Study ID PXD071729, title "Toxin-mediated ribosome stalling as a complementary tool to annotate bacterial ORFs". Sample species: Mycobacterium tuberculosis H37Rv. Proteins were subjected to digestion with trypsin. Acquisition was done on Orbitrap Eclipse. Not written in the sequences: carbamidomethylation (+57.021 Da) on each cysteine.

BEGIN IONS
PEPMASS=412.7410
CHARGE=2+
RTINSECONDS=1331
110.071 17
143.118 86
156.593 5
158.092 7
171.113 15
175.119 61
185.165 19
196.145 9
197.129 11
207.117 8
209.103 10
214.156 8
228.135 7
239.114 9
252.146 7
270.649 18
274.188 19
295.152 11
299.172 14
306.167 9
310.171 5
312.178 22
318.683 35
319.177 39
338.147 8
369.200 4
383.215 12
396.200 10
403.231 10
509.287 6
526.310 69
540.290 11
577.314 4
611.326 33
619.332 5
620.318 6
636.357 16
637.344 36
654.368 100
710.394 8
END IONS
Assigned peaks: 110.07: imm(H); 143.12: a2; 158.09: y1-NH3; 171.11: b2; 175.12: y1; 228.14: internal VQ; 239.11: internal TH; 295.15: y2-NH3; 299.17: b3; 312.18: y2; 318.68: y5-H2O++; 319.18: y5-NH3++; 396.20: y3-NH3; 509.29: y4-NH3; 526.31: y4; 636.36: y5-H2O; 637.34: y5-NH3; 654.37: y5
Peptide call: AVQITHR
Conf.: fairly confident
Next best: none close
Modifications: none
Precursor error: +1.2 ppm
Share of listed intensity explained: 71%
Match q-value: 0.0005
Protein: Putative ligase Rv1013 (pks16, O05598)
Organism: Mycobacterium tuberculosis
Measured neutral mass: 823.467 Da
Stretches of unproven order: A1-V2, I4-T5
Likely co-fragmented peptide: IVAHEVR (2+, m/z 412.24): 274.19: y2; 403.23: y3; 540.29: y4; 611.33: y5; 710.39: y6